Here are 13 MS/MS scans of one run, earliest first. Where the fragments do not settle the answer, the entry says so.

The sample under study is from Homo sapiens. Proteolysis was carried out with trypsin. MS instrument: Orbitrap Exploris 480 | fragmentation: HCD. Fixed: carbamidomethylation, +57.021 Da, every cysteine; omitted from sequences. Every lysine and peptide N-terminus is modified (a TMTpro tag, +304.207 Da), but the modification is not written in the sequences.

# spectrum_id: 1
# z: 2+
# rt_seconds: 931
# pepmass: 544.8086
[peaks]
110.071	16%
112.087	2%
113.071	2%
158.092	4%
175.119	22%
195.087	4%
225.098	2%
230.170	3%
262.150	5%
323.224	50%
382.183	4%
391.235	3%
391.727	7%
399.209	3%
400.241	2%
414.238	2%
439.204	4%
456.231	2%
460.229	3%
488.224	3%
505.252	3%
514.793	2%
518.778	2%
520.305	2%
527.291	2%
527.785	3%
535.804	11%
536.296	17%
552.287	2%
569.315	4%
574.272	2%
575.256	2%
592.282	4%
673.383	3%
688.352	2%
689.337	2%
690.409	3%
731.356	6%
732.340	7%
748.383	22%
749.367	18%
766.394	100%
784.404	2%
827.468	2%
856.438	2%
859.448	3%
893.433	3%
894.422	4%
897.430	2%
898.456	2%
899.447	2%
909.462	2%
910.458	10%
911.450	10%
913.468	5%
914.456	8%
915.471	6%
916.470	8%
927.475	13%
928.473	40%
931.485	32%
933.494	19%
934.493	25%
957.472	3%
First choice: QSLGHSR - very likely, 95%
Annotated peaks: imm. H (110.071) | imm. R-17 (112.087) | y1-17 (158.092) | y1 (175.119) | y2 (262.150) | y3-17 (382.183) | y3 (399.209) | b5^2 (414.238) | y4-17 (439.204) | y4 (456.231) | b2 (520.305) | precursor-18^2 (535.804) | precursor-17^2 (536.296) | y5-17 (552.287) | y5 (569.315) | b4-17 (673.383) | b4 (690.409) | b5 (827.468)

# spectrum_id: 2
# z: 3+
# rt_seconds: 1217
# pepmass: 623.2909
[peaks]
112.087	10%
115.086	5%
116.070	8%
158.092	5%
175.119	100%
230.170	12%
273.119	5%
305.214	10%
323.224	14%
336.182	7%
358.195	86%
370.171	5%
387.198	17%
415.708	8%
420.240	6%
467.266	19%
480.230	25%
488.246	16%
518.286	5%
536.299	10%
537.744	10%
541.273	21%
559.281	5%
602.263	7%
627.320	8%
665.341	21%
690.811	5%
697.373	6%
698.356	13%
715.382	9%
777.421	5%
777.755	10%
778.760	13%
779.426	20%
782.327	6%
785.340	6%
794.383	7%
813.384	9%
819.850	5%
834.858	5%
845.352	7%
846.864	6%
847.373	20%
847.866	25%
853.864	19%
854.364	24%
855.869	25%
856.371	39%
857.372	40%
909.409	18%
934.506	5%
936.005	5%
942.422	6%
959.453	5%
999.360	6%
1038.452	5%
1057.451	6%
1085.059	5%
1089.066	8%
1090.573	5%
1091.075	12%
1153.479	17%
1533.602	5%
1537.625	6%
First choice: GSSEEDEDARTPDR - near certain, 99%
Annotated peaks: imm. R-17 (112.087) | y1-17 (158.092) | y1 (175.119) | y2-17 (273.119) | whole tag (305.214) | y6^2 (358.195) | y3-17 (370.171) | y3 (387.198) | y7^2 (415.708) | y8^2 (480.230) | y4 (488.246) | b3-18 (518.286) | b3 (536.299) | y9^2 (537.744) | y10^2 (602.263) | y5-17 (627.320) | b4 (665.341) | b10^2 (690.811) | y6-18 (697.373) | y6-17 (698.356) | y6 (715.382) | b5 (794.383) | y7-17 (813.384) | b13^2 (847.373) | b6 (909.409) | y8-17 (942.422) | y8 (959.453) | b7 (1038.452) | y9-17 (1057.451) | b8 (1153.479)

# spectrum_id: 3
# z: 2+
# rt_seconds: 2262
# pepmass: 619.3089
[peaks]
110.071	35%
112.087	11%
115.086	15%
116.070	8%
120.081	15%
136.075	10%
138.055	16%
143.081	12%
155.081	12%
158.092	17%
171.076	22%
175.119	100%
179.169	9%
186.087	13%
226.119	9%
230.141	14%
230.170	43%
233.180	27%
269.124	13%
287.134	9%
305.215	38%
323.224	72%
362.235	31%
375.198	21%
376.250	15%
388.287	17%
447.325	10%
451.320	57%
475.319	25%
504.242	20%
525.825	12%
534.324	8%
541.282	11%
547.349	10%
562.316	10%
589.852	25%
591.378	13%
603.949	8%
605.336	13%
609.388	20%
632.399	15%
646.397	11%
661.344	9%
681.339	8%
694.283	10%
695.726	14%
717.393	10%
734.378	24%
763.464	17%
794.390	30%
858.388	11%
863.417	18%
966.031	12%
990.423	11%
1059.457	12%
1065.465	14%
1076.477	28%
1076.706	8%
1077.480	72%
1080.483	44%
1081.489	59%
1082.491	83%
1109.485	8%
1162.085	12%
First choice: NWEEAER - likely, 80%; other - long shot, 20%
Annotated peaks: imm. R-17 (112.087) | y1-17 (158.092) | y1 (175.119) | y2-17 (287.134) | whole tag (305.215) | y3 (375.198) | y4 (504.242) | b2 (605.336) | b3 (734.378) | b4 (863.417)

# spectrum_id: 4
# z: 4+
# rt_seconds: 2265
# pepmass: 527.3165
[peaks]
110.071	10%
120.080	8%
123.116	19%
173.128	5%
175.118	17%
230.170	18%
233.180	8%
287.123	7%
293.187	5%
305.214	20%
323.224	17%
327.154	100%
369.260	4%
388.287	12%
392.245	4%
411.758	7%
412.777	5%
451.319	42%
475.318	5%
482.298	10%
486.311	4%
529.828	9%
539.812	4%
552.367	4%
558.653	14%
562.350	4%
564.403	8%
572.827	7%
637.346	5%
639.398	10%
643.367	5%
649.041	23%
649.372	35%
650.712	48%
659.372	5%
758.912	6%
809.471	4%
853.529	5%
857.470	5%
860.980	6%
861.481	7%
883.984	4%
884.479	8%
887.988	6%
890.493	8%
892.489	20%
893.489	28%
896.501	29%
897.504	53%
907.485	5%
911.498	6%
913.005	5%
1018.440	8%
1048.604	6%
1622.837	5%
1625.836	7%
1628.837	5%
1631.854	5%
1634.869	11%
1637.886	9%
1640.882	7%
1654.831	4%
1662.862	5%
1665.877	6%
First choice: SKFSPENTRK - very likely, 90%
Annotated peaks: imm. F (120.080) | whole tag (305.214) | b1 (392.245) | y4^2 (411.758) | b2^2 (412.777) | y1 (451.319) | b3^2 (486.311) | b4^2 (529.828) | y6 (1048.604)

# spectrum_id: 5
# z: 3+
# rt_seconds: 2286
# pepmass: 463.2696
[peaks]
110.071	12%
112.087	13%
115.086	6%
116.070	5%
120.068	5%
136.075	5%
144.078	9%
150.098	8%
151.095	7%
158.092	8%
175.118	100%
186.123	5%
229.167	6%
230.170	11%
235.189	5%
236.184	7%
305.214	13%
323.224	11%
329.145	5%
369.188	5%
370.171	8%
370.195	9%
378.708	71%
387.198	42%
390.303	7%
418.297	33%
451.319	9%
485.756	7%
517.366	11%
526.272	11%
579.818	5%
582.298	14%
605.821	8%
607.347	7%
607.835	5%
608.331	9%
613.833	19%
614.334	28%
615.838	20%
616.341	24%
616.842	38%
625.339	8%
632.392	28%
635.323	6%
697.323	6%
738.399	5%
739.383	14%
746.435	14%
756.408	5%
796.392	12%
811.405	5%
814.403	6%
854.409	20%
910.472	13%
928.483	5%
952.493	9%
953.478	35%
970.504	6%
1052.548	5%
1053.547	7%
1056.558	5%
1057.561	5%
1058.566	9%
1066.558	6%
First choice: IVDNVRPDR - near certain, 99%
Annotated peaks: imm. R-17 (112.087) | y1-17 (158.092) | y1 (175.118) | whole tag (305.214) | internal VDN (329.145) | y3-18 (369.188) | y3-17 (370.171) | y6-17^2 (370.195) | y6^2 (378.708) | y3 (387.198) | a1 (390.303) | b1 (418.297) | y8^2 (485.756) | b2 (517.366) | y4-17 (526.272) | b8^2 (607.347) | y5-17 (625.339) | b3 (632.392) | y6-18 (738.399) | y6-17 (739.383) | b4 (746.435) | y6 (756.408) | y7-17 (854.409) | y8-18 (952.493) | y8-17 (953.478) | y8 (970.504)

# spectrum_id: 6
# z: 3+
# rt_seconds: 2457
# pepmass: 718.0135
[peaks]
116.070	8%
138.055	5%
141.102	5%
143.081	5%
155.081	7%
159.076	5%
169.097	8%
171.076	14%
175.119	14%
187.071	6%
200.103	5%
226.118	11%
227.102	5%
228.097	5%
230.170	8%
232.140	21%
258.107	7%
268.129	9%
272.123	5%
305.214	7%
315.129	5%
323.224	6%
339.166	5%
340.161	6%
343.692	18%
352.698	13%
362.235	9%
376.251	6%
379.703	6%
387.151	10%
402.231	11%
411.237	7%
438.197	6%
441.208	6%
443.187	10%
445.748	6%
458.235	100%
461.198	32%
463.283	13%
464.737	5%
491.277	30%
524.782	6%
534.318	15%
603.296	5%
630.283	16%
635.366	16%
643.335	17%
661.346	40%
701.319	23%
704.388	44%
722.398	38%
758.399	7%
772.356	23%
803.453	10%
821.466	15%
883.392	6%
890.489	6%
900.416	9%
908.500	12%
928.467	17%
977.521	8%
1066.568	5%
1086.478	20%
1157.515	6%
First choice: ASATSVSSAGEQAAGDPEGR - very likely, 90%
Annotated peaks: internal AA (143.081) | internal SA (159.076) | y1 (175.119) | internal GE (187.071) | internal QA (200.103) | internal PE (227.102) | y2 (232.140) | internal EQ (258.107) | whole tag (305.214) | internal GEQ (315.129) | b1 (376.251) | y4-17 (441.208) | y4 (458.235) | b2 (463.283) | b3 (534.318) | y6 (630.283) | b4 (635.366) | y7 (701.319) | b5-18 (704.388) | b5 (722.398) | y8 (772.356) | b6-18 (803.453) | b6 (821.466) | y9-17 (883.392) | b7-18 (890.489) | y9 (900.416) | b7 (908.500) | b8-18 (977.521) | b9 (1066.568) | y11 (1086.478) | y12 (1157.515)

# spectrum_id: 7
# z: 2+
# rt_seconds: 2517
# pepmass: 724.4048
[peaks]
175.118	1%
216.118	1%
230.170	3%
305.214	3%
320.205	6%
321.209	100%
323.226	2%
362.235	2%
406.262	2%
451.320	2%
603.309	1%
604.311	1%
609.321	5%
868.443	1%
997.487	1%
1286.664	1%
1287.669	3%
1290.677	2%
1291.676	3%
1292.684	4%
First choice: TNFSNEK - very likely, 90%
Annotated peaks: whole tag (305.214) | b1 (406.262) | y1 (451.320) | b5 (868.443) | b6 (997.487)

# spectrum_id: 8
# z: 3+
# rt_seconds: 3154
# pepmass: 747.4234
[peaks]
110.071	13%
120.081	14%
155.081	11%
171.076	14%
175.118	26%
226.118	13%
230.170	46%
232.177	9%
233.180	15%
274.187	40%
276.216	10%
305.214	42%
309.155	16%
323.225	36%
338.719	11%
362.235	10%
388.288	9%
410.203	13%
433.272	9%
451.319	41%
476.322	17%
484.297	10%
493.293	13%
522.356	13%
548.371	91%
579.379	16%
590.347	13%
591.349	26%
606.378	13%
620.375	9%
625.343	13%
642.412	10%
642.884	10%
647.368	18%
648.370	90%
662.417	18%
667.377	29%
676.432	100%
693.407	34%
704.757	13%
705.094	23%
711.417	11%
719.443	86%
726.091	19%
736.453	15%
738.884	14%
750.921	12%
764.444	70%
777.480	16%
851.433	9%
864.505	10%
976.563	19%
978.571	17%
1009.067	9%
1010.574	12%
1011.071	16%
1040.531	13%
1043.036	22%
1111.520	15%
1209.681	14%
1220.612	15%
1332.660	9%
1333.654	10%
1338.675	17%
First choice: M(+15.99)KM(+15.99)PTFSTPGAK - near certain, 99%
Annotated peaks: imm. F (120.081) | whole tag (305.214) | y4^2 (338.719) | y1 (451.319) | y2 (522.356) | y3 (579.379) | y4 (676.432) | precursor-64^3 (726.091) | y5 (777.480) | y6 (864.505) | y9 (1209.681)

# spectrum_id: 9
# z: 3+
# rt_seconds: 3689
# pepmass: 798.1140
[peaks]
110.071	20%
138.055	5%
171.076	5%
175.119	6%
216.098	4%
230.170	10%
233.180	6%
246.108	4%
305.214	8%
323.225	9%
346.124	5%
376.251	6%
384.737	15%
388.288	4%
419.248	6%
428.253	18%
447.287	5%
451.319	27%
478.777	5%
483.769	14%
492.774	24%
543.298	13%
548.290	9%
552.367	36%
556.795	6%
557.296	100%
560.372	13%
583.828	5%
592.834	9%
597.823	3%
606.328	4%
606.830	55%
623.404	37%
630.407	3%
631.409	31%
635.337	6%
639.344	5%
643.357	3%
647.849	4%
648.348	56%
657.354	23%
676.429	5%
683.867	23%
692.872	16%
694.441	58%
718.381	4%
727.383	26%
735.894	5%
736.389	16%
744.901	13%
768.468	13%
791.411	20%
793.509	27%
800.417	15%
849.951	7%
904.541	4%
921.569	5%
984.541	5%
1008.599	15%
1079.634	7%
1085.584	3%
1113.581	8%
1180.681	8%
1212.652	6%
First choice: AALAHSEEVTASQVAATK - near certain, 99%
Annotated peaks: imm. H (110.071) | internal SQ (216.098) | whole tag (305.214) | internal SEE (346.124) | b1 (376.251) | b5^2 (384.737) | b6-18^2 (419.248) | b6^2 (428.253) | b2 (447.287) | y1 (451.319) | b7-18^2 (483.769) | b7^2 (492.774) | b8-18^2 (548.290) | y2 (552.367) | b8^2 (557.296) | b3 (560.372) | b9-18^2 (597.823) | b9^2 (606.830) | y3 (623.404) | b4 (631.409) | b10-18^2 (648.348) | b10^2 (657.354) | y4-18 (676.429) | b11-18^2 (683.867) | b11^2 (692.872) | y4 (694.441) | b12-18^2 (727.383) | b12^2 (736.389) | b5 (768.468) | b13-18^2 (791.411) | y5 (793.509) | b13^2 (800.417) | b14^2 (849.951) | y6-17 (904.541) | y6 (921.569) | b7 (984.541) | y7 (1008.599) | y8 (1079.634) | a8 (1085.584) | b8 (1113.581) | y9 (1180.681) | b9 (1212.652)

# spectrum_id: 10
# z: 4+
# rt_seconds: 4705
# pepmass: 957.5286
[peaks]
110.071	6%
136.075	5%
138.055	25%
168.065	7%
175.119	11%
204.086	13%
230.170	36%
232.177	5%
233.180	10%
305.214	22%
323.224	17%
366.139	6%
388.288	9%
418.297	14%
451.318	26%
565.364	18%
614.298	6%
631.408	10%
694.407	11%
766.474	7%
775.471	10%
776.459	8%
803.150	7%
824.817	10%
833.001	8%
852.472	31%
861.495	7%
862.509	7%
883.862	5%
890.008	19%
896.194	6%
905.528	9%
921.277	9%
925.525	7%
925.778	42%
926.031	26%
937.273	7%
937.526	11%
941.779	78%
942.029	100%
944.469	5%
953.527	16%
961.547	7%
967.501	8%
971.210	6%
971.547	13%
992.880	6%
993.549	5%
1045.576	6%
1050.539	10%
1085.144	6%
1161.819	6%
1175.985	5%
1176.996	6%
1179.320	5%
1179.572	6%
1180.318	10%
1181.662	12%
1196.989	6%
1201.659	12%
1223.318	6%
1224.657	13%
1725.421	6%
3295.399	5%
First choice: LNVTEQEKIDKLM(+15.99)IEM(+15.99)DGTENK - very likely, 90%
Annotated peaks: whole tag (305.214) | b1 (418.297) | y1 (451.318) | y2 (565.364) | b3 (631.408) | y3 (694.407) | b12^3 (775.471) | y5 (852.472) | b5 (861.495) | b10^2 (890.008) | y6 (967.501) | b6-18 (971.547) | y7-64 (1050.539) | y8-64 (1179.572)

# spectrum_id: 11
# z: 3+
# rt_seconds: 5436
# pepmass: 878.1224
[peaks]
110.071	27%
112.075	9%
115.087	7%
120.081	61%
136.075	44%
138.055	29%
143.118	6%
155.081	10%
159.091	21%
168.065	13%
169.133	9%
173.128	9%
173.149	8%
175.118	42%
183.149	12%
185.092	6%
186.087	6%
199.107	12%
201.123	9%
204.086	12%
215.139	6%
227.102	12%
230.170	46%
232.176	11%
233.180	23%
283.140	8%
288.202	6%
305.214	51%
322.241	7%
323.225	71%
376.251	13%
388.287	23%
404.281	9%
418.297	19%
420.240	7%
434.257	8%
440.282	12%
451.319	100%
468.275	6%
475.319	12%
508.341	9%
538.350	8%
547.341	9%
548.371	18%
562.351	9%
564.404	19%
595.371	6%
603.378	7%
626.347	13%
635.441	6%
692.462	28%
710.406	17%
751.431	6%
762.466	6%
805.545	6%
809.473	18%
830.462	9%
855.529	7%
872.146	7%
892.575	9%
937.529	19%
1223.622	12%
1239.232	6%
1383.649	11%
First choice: ELYVQGGGDCPEMSIGAIK - near certain, 99%
Annotated peaks: imm. Y (136.075) | whole tag (305.214) | b1 (434.257) | y1 (451.319) | b2 (547.341) | y2 (564.404) | y3 (635.441) | y4 (692.462) | b3 (710.406) | y5 (805.545) | b4 (809.473) | y6 (892.575) | b5 (937.529) | b9 (1223.622) | b10 (1383.649)

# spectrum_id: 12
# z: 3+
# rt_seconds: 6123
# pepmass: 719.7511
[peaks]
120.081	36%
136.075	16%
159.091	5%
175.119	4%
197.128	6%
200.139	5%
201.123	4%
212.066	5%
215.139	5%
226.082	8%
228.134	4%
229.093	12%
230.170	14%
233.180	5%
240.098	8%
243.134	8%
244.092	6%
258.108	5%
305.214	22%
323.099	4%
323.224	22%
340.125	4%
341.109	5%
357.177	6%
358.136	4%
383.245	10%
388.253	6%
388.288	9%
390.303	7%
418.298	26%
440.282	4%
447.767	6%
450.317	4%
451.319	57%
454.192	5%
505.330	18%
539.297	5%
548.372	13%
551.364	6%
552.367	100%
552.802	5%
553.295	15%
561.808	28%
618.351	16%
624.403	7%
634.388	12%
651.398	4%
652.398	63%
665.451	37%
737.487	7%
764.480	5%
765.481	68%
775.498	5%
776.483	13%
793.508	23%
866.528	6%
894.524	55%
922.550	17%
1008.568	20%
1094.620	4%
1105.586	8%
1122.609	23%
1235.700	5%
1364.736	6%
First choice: ISFLENNLEQLTK - near certain, 99%
Annotated peaks: imm. F (120.081) | internal LT-18 (197.128) | internal NL-28 (200.139) | internal LT (215.139) | internal EN-18 (226.082) | internal NL (228.134) | internal NN (229.093) | internal EQ-18 (240.098) | internal LE (243.134) | internal EN (244.092) | internal EQ (258.108) | whole tag (305.214) | internal ENN-18 (340.125) | internal LEN (357.177) | internal ENN (358.136) | y4-18^2 (388.253) | a1 (390.303) | b1 (418.298) | y1 (451.319) | b2 (505.330) | y2 (552.367) | a3 (624.403) | b3-18 (634.388) | b3 (652.398) | y3 (665.451) | a4 (737.487) | b4 (765.481) | y4-18 (775.498) | y4-17 (776.483) | y4 (793.508) | a5 (866.528) | b5 (894.524) | y5 (922.550) | b6 (1008.568) | a7 (1094.620) | b7-17 (1105.586) | b7 (1122.609) | b8 (1235.700) | b9 (1364.736)

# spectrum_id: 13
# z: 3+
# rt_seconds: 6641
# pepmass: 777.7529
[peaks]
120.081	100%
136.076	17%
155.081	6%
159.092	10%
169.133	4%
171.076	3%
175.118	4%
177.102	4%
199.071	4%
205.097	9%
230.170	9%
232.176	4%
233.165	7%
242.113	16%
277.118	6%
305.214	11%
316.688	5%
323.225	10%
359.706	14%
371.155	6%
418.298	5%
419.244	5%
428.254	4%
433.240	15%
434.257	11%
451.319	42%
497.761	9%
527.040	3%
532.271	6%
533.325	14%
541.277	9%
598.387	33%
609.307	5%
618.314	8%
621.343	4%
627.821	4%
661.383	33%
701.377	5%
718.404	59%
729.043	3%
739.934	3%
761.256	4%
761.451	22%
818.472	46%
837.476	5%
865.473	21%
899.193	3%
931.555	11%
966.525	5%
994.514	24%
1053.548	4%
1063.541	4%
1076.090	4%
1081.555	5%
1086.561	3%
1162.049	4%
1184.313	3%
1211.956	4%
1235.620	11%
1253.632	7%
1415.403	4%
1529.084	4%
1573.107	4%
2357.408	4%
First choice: EVQGFESATFLGYFK - near certain, 99%
Annotated peaks: imm. F (120.081) | imm. Y (136.076) | internal GF-28 (177.102) | internal GF (205.097) | internal FE (277.118) | whole tag (305.214) | b1 (434.257) | y1 (451.319) | b2 (533.325) | y2 (598.387) | b3 (661.383) | b4-17 (701.377) | b4 (718.404) | y3 (761.451) | y4 (818.472) | a5 (837.476) | b5 (865.473) | y5 (931.555) | a6 (966.525) | b6 (994.514) | a7 (1053.548) | b7-18 (1063.541) | b7 (1081.555) | b9-18 (1235.620) | b9 (1253.632)